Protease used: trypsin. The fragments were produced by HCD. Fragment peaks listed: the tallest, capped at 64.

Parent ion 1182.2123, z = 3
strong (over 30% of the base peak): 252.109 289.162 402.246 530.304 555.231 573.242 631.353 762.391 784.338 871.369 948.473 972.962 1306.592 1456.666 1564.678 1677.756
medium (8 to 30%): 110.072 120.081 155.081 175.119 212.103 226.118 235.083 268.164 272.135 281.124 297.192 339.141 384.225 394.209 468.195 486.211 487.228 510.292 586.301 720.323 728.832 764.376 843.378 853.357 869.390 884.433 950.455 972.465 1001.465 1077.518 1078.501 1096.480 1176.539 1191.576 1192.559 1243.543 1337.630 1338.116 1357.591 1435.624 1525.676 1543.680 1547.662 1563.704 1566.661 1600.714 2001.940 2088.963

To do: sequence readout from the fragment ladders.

Taking the precursor at m/z 1182.2123 with its charge of 3+, we get a neutral mass of 3543.615 Da.

Here is the y series, read from the C-terminus and starting from water plus a proton (19.018):
y1 175.119: +156.101 = R
y2 289.162: +114.043 = N
y3 402.246: +113.084 = L/I
y4 530.304: +128.058 = Q
y5 631.353: +101.049 = T
y6 762.391: +131.038 = M
y7 948.473: +186.082 = W
y8 1077.518: +129.045 = maybe E
y10 1306.592: +229.074 = maybe D + N; order not shown
y11 1435.624: +129.032 = E
y12 1564.678: +129.054 = E
y13 1677.756: +113.078 = L/I
y 2001.940: +324.184 = a gap that this step does not resolve
y 2088.963: +87.023 = S
MH+ minus the last y ion: 1455.66 = a gap that this step does not resolve

b series, read from the N-terminus, starting from a proton (1.007):
b2 252.109: +251.102 = maybe H + N; order not shown
b3 339.141: +87.032 = S
b4 486.211: +147.070 = F
b5 573.242: +87.031 = S
b7 784.338: +211.096 = maybe N + P; order not shown
b8 871.369: +87.031 = S
b10 1096.480: +225.111 = maybe P + Q; order not shown
b11 1243.543: +147.063 = F
b12 1357.591: +114.048 = N
b13 1456.666: +99.075 = V
b14 1543.680: +87.014 = S
b15 1600.714: +57.034 = G

b 1600.714 plus y 1677.756 differs from the neutral mass plus two protons by 267.16 = a gap that this step does not resolve

Result: <251.102>SFS<211.096>S<225.111>FNVSG<267.16>LEE<229.074><129.045>WMTQLNR, incomplete where a mass is shown. L stands for leucine or isoleucine, which have the same mass.

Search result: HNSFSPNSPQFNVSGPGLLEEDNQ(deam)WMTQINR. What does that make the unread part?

HN weighs 251.102, for the gap of 251.102.
PN weighs 211.096, for the gap of 211.096.
PQ weighs 225.111, for the gap of 225.111.
PGL weighs 267.158, for the gap of 267.16.
DN weighs 229.070, for the gap of 229.074.
Q(deam) weighs 129.043, for the gap of 129.045.
Peptide mass: 3543.611 Da (calculated).

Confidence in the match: 0.90
Other candidates: HNSFSPNSPQFNVSGPGLLEEDN(deam)QWMTQINR	0.05
Ions assigned for the leading candidate: imm(H) (110.07), imm(F) (120.08), int(GP) (155.08), y1 (175.12), int(PN) (212.10), int(PQ) (226.12), b2-NH3 (235.08), b2 (252.11), int(PGL) (268.16), y2-NH3 (272.14), y2 (289.16), b3 (339.14), y3 (402.25), b4-H2O (468.20), b4 (486.21), int(PQFN) (487.23), int(PGLLE) (510.29), y4 (530.30), b5-H2O (555.23), b5 (573.24), int(PQFNV) (586.30), y5 (631.35), b13-NH3++ (720.32), b13++ (728.83), y6 (762.39), b7 (784.34), a8 (843.38), b8-H2O (853.36), b17-NH3++ (869.39), b8 (871.37), y7 (948.47), y16++ (972.96), y17++ (1001.47), y8 (1077.52), b10 (1096.48), prec-NH3+++ (1176.54), b11 (1243.54), y10 (1306.59), y23++ (1337.63), b12 (1357.59), y11 (1435.62), b13 (1456.67), b14-H2O (1525.68), b14 (1543.68), y12 (1564.68), b15 (1600.71), y13 (1677.76), y17 (2001.94), y18 (2088.96)